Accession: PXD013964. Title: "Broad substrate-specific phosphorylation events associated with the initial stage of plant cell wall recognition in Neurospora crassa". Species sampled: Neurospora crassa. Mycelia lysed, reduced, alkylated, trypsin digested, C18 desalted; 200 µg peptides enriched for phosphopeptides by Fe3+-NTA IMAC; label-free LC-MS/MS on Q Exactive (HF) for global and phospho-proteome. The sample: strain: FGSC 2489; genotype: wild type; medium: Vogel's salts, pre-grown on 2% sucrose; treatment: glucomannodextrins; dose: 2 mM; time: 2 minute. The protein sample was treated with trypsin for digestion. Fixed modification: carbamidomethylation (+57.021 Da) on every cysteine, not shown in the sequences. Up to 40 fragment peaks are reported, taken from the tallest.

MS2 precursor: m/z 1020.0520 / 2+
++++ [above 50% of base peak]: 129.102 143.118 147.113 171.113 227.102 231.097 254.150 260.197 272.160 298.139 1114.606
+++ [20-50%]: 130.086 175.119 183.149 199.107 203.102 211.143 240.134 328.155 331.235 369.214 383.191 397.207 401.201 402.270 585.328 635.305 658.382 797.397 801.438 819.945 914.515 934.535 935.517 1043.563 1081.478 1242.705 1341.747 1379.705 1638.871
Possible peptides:
1) AVTEPEAVKAELE(me)ANAAAIK (90%)
Mods: methylation on E13 | Calculated monoisotopic mass: 2038.0946 Da | Intensity explained: 78% | Protein's organism: Neurospora crassa | Observed mass: 2038.089 Da
Peak identities: 129.102 (y1-H2O), 130.086 (y1-NH3), 143.118 (a2), 147.113 (y1), 171.113 (b2), 199.107 (internal EP-CO), 203.102 (internal TE-CO), 227.102 (internal EP), 231.097 (internal TE), 254.150 (b3-H2O), 260.197 (y2), 272.160 (b3), 298.139 (internal PEA), 331.235 (y3), 383.191 (b4-H2O), 397.207 (internal PEAV), 401.201 (b4), 402.270 (y4), 658.382 (y7), 797.397 (b8), 801.438 (y8), 819.945 (y16++), 914.515 (y9), 1043.563 (y10), 1114.606 (y11), 1242.705 (y12), 1341.747 (y13)